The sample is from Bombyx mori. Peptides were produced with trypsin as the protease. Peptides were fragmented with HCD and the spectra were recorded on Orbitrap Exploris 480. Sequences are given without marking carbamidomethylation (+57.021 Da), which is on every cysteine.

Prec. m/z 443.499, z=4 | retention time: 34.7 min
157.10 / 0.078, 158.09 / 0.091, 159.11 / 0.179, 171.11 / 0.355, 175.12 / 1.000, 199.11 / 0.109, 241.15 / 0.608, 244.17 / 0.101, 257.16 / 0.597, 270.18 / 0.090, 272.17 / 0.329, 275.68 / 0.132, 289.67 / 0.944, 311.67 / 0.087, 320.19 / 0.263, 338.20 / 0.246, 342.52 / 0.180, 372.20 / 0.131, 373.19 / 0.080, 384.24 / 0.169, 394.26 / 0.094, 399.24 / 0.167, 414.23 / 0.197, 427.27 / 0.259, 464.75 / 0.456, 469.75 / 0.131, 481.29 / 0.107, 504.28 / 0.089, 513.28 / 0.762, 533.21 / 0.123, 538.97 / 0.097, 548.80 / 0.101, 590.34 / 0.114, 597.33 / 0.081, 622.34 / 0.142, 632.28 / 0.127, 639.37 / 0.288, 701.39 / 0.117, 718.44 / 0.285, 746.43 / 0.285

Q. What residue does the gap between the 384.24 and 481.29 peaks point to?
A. The residue mass of proline (P) is 97.05, which matches the gap of 97.05.

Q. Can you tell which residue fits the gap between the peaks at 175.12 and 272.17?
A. gap=97.05; residue=proline (P); residue mass=97.05

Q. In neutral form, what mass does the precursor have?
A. A neutral mass of 1769.967 Da follows from (m/z − 1.00728) × 4.

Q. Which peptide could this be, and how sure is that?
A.
1) GVARPPPAPTSTPGGRPR (confidence 0.99)

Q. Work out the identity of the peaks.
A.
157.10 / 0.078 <b2>, 158.09 / 0.091 <y1-17>, 159.11 / 0.179 <unassigned>, 171.11 / 0.355 <int(VA)>, 175.12 / 1.000 <y1>, 199.11 / 0.109 <int(PT)>, 241.15 / 0.608 <b5^2>, 244.17 / 0.101 <unassigned>, 257.16 / 0.597 <unassigned>, 270.18 / 0.090 <unassigned>, 272.17 / 0.329 <y2>, 275.68 / 0.132 <unassigned>, 289.67 / 0.944 <b6^2>, 311.67 / 0.087 <y6-17^2>, 320.19 / 0.263 <y6^2>, 338.20 / 0.246 <b7^2>, 342.52 / 0.180 <y10^3>, 372.20 / 0.131 <unassigned>, 373.19 / 0.080 <unassigned>, 384.24 / 0.169 <b4>, 394.26 / 0.094 <unassigned>, 399.24 / 0.167 <unassigned>, 414.23 / 0.197 <y8^2>, 427.27 / 0.259 <unassigned>, 464.75 / 0.456 <y9^2>, 469.75 / 0.131 <unassigned>, 481.29 / 0.107 <b5>, 504.28 / 0.089 <y10-18^2>, 513.28 / 0.762 <y10^2>, 533.21 / 0.123 <unassigned>, 538.97 / 0.097 <y16^3>, 548.80 / 0.101 <y11^2>, 590.34 / 0.114 <unassigned>, 597.33 / 0.081 <y12^2>, 622.34 / 0.142 <y6-17>, 632.28 / 0.127 <unassigned>, 639.37 / 0.288 <y6>, 701.39 / 0.117 <unassigned>, 718.44 / 0.285 <a8>, 746.43 / 0.285 <b8>

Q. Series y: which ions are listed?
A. y1, y2, y6, y8, y9, y10, y11, y12 and y16.

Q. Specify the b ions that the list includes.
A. b2, b4, b5, b6, b7 and b8.